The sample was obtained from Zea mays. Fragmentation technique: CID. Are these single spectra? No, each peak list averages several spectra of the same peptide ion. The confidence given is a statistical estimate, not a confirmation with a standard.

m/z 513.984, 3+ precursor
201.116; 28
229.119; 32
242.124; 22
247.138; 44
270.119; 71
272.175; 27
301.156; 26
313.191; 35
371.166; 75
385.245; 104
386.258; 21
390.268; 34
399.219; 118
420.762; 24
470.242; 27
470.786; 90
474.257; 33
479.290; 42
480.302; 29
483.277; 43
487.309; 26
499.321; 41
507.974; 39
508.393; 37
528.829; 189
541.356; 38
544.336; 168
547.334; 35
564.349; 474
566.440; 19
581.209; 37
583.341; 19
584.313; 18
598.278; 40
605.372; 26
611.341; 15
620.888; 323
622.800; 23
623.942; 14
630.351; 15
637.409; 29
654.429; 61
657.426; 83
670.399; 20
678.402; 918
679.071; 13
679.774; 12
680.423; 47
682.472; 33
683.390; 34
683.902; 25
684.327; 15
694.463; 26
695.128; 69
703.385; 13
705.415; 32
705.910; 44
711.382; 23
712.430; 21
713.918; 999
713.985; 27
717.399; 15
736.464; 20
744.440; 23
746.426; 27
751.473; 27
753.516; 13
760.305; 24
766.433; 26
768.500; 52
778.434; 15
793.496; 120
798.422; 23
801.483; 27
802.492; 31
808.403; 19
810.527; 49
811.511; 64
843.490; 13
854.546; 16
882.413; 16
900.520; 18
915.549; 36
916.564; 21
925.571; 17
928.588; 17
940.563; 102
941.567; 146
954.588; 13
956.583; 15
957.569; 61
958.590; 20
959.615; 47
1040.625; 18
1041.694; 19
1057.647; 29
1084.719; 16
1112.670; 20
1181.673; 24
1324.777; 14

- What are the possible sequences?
  LADLAVFGVLRPIR
How sure: 0.99

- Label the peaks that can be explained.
  201.116 internal-DL-CO
229.119 internal-DL
247.138 internal-VF
385.245 y3
399.219 internal-DLAV
470.786 y8-NH3²⁺
479.290 y8²⁺
507.974 p-H2O³⁺
528.829 y9²⁺
541.356 y4
564.349 y10²⁺
583.341 b6
620.888 y11²⁺
637.409 y5-NH3
654.429 y5
678.402 y12²⁺
683.390 b13²⁺
683.902 b13²⁺ iso1
705.415 y13-NH3²⁺
705.910 y13-NH3²⁺ iso1
712.430 b7-H2O
713.918 y13²⁺
736.464 y6-NH3
753.516 y6
793.496 y7-NH3
810.527 y7
940.563 y8-NH3
957.569 y8

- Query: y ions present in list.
  y3, y4, y5, y6, y7, y8, y9, y10, y11, y12 and y13.